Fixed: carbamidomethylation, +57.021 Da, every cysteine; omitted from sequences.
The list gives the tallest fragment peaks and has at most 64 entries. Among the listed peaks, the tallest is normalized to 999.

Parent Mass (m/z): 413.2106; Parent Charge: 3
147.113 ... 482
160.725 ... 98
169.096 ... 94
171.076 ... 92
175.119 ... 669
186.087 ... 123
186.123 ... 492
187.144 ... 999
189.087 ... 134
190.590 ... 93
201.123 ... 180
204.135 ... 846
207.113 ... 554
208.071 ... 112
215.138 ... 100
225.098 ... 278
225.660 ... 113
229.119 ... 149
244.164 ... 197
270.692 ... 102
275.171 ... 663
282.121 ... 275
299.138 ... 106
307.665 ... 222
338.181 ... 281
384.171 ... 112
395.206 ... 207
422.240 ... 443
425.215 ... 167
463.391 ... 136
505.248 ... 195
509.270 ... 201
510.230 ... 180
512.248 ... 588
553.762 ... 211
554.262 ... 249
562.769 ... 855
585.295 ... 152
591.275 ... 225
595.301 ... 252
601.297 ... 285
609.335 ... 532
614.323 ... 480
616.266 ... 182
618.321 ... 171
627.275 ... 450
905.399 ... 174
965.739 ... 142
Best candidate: IDRSEQSFAGK (prob. 0.99)
Modified residues: none | Chemical formula: C52H84N16O19 | Share of listed intensity explained: 36% | Bonds covered: 8 of 10 | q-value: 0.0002 | From protein: Arginine N-succinyltransferase (B9G79_17640, A0A1Z3NCS0) | Location: 39-49 | Protein's organism: Bdellovibrio bacteriovorus | Precursor neutral mass: 1236.610 Da | Stretches of unproven order: R3-E5
Marked peaks: 147.113 = y1 | 186.123 = y2-H2O | 201.123 = a2 | 204.135 = y2 | 229.119 = b2 | 275.171 = y3 | 422.240 = y4 | 509.270 = y5 | 553.762 = y10-H2O²⁺ | 554.262 = y10-NH3²⁺ | 562.769 = y10²⁺ | 601.297 = b5

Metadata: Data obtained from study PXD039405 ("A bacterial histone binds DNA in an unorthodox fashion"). Experimental condition: organism: Bdellovibrio bacteriovorus; material: cells; extract: whole cell extract; method: Q Exactive, HCD, 120 min gradient. The protease used was trypsin. Note that fragmentation was by HCD.